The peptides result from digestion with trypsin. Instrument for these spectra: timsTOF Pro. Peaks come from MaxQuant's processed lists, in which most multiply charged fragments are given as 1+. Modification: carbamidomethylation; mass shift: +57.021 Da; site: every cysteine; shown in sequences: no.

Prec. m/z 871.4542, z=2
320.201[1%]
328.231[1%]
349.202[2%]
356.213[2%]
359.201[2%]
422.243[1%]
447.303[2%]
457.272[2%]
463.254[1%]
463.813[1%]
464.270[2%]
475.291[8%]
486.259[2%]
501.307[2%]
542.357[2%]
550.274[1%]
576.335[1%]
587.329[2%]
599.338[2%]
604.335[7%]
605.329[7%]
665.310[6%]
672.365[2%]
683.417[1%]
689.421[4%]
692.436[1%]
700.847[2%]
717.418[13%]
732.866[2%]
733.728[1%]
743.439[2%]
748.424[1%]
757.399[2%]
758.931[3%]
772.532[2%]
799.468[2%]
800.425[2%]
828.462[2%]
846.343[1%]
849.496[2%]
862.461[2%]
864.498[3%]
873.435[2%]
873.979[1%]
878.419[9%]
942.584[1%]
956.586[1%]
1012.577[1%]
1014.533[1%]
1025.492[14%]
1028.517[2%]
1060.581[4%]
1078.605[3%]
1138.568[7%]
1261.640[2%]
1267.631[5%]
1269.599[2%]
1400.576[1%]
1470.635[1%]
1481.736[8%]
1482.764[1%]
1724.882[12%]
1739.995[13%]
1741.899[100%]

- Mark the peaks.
  * 463.254 = y4
* 550.274 = y5 +S
* 665.310 = y6 +D
* 878.419 = y8 +NV
* 1025.492 = y9 +F
* 1138.568 = y10 +I
* 1267.631 = y11 +E
* 1481.736 = y12 +K(hib)
* 475.291 = b3 +FLK(hib)
* 604.335 = b4 +E
* 717.418 = b5 +I
* 864.498 = b6 +F
* 732.866 = y12-NH3(2+)
* 457.272 = b3-H2O
* 1060.581 = b8-NH3
* 1261.640 = b10-H2O
* 447.303 = a3
* 576.335 = a4
* 689.421 = a5
* 862.461 = p-H2O(2+)
* 1741.899 = p

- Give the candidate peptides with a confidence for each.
  FLK(hib)EIFNVDSSQTK
Estimated confidence: 0.90
Other contenders: n/a

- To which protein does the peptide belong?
  Unconventional myosin-VIIb (Myo7b, Q99MZ6), residues 588 to 601.

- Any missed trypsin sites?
  No.

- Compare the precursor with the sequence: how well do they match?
  Calculated m/z 871.4540 implies an error of +0.2 ppm.